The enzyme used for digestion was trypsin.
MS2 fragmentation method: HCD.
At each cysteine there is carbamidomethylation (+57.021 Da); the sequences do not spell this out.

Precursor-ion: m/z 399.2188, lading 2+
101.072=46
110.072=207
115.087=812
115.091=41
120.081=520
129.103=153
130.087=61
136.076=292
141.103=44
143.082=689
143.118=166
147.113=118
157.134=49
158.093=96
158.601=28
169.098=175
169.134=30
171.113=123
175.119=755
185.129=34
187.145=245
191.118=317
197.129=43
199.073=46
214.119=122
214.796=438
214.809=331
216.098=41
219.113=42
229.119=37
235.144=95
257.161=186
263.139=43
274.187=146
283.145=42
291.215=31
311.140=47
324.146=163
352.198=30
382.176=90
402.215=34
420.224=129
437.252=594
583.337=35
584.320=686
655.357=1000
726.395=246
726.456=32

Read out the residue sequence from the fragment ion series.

The neutral mass is 796.423 Da for the 2+ precursor at m/z 399.2188.

y ladder (C-terminus first), start = water + proton (19.018):
y1 175.119: +156.101 = R
y2 274.187: +99.068 = V
y3 437.252: +163.065 = Y
y4 584.320: +147.068 = F
y5 655.357: +71.037 = A
y6 726.395: +71.038 = A
Intact peptide (MH+) less the final y ion: 71.04 = A

Stepping through the b ions from the N-terminus, beginning from a proton (1.007):
b2 143.082: +142.075 = perhaps A + A
b3 214.119: +71.037 = A

The match is AAAFYVR (calculated mass 796.423 Da).

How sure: near certain
Fragment annotation:
ion	m/z
y5	655.357
a2	115.087
y1	175.119
b2	143.082
y4	584.320
y3	437.252
Imm-F	120.081
AF-CO internal	191.118
Imm-Y	136.076
y6	726.395
y2-NH3	257.161
y2	274.187
y3-NH3	420.224
b3	214.119
y1-NH3	158.093
YV-CO internal	235.144
AFY internal	382.176
FY internal	311.140
YV internal	263.139
AF internal	219.113
FY-CO internal	283.145